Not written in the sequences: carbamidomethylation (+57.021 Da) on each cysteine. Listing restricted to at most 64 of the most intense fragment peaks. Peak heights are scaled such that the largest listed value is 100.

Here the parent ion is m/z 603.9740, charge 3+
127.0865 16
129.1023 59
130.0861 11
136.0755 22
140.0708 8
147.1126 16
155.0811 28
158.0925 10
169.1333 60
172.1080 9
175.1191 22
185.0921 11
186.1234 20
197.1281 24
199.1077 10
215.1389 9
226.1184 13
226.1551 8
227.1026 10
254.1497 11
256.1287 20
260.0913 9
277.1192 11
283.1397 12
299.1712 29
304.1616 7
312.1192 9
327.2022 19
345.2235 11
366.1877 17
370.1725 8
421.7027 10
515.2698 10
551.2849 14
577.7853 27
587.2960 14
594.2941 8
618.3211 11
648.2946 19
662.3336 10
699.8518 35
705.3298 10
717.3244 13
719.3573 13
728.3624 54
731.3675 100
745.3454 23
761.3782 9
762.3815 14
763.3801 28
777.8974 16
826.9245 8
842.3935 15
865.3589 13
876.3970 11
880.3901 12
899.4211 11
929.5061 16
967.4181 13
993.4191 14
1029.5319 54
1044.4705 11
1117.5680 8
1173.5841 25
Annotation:
y1-17: 158.0925
y1: 175.1191
int. GPV: 254.1497
b3: 256.1287
int. GPQ: 283.1397
int. P[+15.9949]GK: 299.1712
y3: 345.2235
y7^2: 366.1877
int. PQGS: 370.1725
y10^2: 515.2698
y17^3: 551.2849
y12^2: 587.2960
y6: 618.3211
y14^2: 699.8518
y15-18^2: 719.3573
y15^2: 728.3624
y7: 731.3675
b9-18: 763.3801
y16^2: 777.8974
y10: 1029.5319
y12: 1173.5841
Candidates, best first:
1. TGPVGPQGSP[+15.9949]GKP[+15.9949]GSEGLR - more likely than not, 75%

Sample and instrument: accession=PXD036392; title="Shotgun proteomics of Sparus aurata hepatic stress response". The material is from Sparus aurata. The sample: material: liver; trial: net handling; time: 45 days. Digestion was done with trypsin. Data were collected on Q Exactive.